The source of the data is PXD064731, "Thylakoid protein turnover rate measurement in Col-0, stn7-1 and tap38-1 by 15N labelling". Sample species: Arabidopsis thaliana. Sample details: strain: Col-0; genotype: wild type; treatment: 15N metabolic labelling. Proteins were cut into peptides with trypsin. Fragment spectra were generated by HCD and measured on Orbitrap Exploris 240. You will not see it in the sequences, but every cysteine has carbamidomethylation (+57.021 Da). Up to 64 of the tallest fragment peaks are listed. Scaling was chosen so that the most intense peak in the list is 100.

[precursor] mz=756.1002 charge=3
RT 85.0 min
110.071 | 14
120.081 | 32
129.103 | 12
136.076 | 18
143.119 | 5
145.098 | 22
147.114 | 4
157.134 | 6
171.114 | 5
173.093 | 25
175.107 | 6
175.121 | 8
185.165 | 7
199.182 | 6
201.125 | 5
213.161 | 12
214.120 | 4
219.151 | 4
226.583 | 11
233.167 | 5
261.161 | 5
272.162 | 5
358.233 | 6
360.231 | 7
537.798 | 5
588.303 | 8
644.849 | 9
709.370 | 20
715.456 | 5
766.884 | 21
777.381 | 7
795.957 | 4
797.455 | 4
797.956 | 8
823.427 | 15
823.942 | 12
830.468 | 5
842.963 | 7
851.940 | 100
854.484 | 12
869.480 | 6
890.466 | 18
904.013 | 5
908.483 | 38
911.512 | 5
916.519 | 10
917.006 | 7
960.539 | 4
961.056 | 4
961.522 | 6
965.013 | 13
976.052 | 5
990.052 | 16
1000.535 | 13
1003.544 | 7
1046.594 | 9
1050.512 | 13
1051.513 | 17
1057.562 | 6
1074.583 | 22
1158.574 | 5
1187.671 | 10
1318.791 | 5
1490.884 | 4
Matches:
1. TAVNPLLRGVEVGLAHGFFLVG (prob. 85%)
Formula: C106H168N28O27 | Monoisotopic mass: 2265.2634 Da | Share of listed intensity explained: 22% | Bond coverage: 7 of 21 | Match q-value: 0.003
Labelled peaks:
175.107	y2
960.539	y9
173.093	b2
272.162	b3
1490.884	b15
916.519	b18++
990.052	b19++
1046.594	b20++
145.098	a2
360.231	internal FLV
110.071	imm. H
120.081	imm. F